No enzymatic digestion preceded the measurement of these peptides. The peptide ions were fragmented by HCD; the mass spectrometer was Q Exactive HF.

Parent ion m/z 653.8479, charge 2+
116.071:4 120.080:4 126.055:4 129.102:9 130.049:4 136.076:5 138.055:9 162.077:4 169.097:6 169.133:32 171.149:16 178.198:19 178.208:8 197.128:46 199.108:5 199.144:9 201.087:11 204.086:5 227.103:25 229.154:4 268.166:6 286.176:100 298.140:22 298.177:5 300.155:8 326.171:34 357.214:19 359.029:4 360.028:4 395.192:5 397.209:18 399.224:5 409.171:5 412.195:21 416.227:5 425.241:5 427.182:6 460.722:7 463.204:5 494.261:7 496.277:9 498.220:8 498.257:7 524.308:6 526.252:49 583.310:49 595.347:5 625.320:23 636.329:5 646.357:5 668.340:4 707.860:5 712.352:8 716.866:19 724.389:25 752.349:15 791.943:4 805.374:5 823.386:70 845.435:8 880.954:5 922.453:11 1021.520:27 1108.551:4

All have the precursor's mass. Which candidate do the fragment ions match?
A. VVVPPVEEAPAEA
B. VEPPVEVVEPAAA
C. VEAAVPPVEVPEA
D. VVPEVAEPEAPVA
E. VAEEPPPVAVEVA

Choice D (VVPEVAEPEAPVA). Per candidate, the matched b and y ions number 2 for A, 1 for B, 1 for C, 11 for D and 2 for E.

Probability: 0.99
Fragment annotation: a2 = 171.149; b2 = 199.144; y3-H2O = 268.166; y3 = 286.176; int(AEP) = 298.140; int(EVA) = 300.155; int(VPE) = 326.171; y4 = 357.214; int(PEAP) = 395.192; int(PEVA) = 397.209; b4 = 425.241; int(AEPE) = 427.182; int(PEAPV) = 494.261; b5 = 524.308; int(PEVAE) = 526.252; y6 = 583.310; b6 = 595.347; y7 = 712.352; b7 = 724.389; b10 = 1021.520; y11 = 1108.551